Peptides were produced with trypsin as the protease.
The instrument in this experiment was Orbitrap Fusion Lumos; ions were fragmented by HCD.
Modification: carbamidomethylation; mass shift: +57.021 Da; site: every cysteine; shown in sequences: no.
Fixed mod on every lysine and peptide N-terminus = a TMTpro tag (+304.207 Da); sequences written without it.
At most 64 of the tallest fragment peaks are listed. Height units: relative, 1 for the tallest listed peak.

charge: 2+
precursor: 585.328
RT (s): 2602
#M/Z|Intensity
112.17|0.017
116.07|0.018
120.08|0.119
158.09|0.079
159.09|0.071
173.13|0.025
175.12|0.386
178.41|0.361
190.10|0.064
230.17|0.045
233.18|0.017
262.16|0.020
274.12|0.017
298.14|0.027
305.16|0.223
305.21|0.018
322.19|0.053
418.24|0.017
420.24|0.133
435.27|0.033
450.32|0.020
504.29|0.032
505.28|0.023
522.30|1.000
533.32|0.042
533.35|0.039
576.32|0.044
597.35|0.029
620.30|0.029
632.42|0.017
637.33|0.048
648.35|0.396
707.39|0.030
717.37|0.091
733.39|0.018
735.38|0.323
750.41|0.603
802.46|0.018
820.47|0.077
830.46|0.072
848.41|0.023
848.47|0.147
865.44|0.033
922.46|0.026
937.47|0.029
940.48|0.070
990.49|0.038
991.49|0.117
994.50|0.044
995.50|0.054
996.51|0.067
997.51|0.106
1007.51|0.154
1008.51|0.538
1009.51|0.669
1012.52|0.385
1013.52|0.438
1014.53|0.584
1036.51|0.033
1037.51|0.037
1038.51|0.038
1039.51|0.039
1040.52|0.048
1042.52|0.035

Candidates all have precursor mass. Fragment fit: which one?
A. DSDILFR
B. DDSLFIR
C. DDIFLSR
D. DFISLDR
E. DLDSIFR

Answer E: DLDSIFR. Ion matches (b and y): 7 for A, 5 for B, 6 for C, 3 for D and 11 for E.

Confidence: secure, 99%
Marked peaks:
120.08	immonium F
158.09	y(1)-NH3+
175.12	y(1)+
305.16	y(2)-NH3+
305.21	whole tag
322.19	y(2)+
418.24	y(3)-NH3+
420.24	b(1)+
435.27	y(3)+
504.29	y(4)-H2O+
505.28	y(4)-NH3+
522.30	y(4)+
533.32	b(2)+
576.32	parent-H2O++
620.30	y(5)-NH3+
637.33	y(5)+
648.35	b(3)+
707.39	a(4)+
717.37	b(4)-H2O+
733.39	y(6)-NH3+
735.38	b(4)+
750.41	y(6)+
820.47	a(5)+
830.46	b(5)-H2O+
848.47	b(5)+